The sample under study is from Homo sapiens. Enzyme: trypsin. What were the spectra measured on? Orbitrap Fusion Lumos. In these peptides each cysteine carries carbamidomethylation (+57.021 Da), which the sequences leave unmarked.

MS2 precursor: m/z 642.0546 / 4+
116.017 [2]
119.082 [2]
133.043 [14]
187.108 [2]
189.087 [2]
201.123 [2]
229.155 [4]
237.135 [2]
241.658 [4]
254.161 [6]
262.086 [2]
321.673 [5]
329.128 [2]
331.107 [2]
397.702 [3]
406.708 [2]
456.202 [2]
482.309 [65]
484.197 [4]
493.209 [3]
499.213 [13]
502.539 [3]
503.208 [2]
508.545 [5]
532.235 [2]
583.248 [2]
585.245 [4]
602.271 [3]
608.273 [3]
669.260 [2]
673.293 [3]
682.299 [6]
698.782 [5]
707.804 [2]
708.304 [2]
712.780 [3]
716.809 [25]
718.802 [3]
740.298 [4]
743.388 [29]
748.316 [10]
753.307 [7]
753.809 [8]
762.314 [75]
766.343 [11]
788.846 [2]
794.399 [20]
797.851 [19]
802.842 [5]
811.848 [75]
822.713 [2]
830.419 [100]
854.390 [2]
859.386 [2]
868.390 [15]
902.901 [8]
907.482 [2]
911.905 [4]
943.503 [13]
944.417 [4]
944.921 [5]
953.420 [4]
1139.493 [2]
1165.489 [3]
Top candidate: VSCHTTCYRPTCVISTCPRPL
ID confidence: 99%
Other possibilities: none close
Mods: only the fixed ones
Chemical formula: C106H173N33O33S4
Precursor mass error: +5.3 ppm
Matched intensity: 76%
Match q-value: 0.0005
Observed mass: 2564.189 Da
Termini: one end was not made by the enzyme
Order taken from the database: C3-H4, T6-R9, P10-T11, P18-R19, P20-L21
Annotation: 133.04 imm. C(cam) | 187.11 b2 | 189.09 internal-ST | 201.12 internal-IS | 229.16 y2 | 241.66 y4^2+ | 254.16 internal-RP | 262.09 internal-TC | 321.67 y5^2+ | 329.13 b3-H2O | 406.71 y7-H2O^2+ | 456.20 a4 | 482.31 y4 | 484.20 b4 | 508.55 b12^3+ | 583.25 b9^2+ | 585.25 b5 | 608.27 b15^3+ | 673.29 b11-H2O^2+ | 682.30 b11^2+ | 743.39 y6 | 753.31 b12-H2O^2+ | 753.81 b12-H2O^2+ isotope | 762.31 b12^2+ | 802.84 b13-H2O^2+ | 811.85 b13^2+ | 822.71 y20^3+ | 830.42 y7 | 859.39 b14-H2O^2+ | 868.39 b14^2+ | 902.90 b15-H2O^2+ | 911.91 b15^2+ | 943.50 y8 | 953.42 b16-H2O^2+ | 1165.49 b9